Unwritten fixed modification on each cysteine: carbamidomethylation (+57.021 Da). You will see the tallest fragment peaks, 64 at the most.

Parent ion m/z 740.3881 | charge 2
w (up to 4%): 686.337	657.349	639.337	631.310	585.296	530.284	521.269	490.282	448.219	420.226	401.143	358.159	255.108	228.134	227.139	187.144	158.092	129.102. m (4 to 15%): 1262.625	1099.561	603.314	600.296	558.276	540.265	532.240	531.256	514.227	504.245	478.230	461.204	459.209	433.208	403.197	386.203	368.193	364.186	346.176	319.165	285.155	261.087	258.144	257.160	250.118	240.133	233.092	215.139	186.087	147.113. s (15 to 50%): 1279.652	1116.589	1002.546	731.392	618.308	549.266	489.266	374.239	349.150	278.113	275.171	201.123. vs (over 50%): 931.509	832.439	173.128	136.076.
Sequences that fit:
1) SLYNAVTIEDVQK: 99%
Monoisotopic mass: 1478.7617 Da
Intensity explained: 88%
Bond coverage: 11 of 12
Protein: Phosphoserine aminotransferase (PSAT1, Q9Y617)
Position in protein: 344-356
Organism: Homo sapiens
Observed mass: 1478.762 Da
Order not shown by the fragments: S1-L2
Interpreted peaks: y1+ at 147.113; y2+ at 275.171; y3+ at 374.239; y4+ at 489.266; y5+ at 618.308; y6+ at 731.392; y7+ at 832.439; y8+ at 931.509; y9+ at 1002.546; y10+ at 1116.589; y11+ at 1279.652; b2+ at 201.123; b3+ at 364.186; b4+ at 478.230; b5+ at 549.266; y1-H2O+ at 129.102; y2-H2O+ at 257.160; y2-NH3+ at 258.144; y5-H2O+ at 600.296; y10-NH3+ at 1099.561; y11-NH3+ at 1262.625; b3-H2O+ at 346.176; b4-NH3+ at 461.204; b5-H2O+ at 531.256; b5-NH3+ at 532.240; b6-NH3+ at 631.310; a2+ at 173.128; a5+ at 521.269; int. NA-CO at 158.092; int. NA at 186.087; int. TI-CO at 187.144; int. TI at 215.139; int. VQ at 228.134; int. YN-CO at 250.118; int. YN at 278.113; int. NAV at 285.155; int. YNA at 349.150; int. IED at 358.159; int. NAVT at 386.203; int. YNAV at 448.219; int. TIED at 459.209; immonium Y at 136.076

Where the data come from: Source organism: Homo sapiens. Sample details: run type: fraction series; strain: Hep3B; material: cells; health: hepatocellular carcinoma; method: Q Exactive, data-dependent LC-MS/MS; fraction: fraction 2. Frag. method: HCD.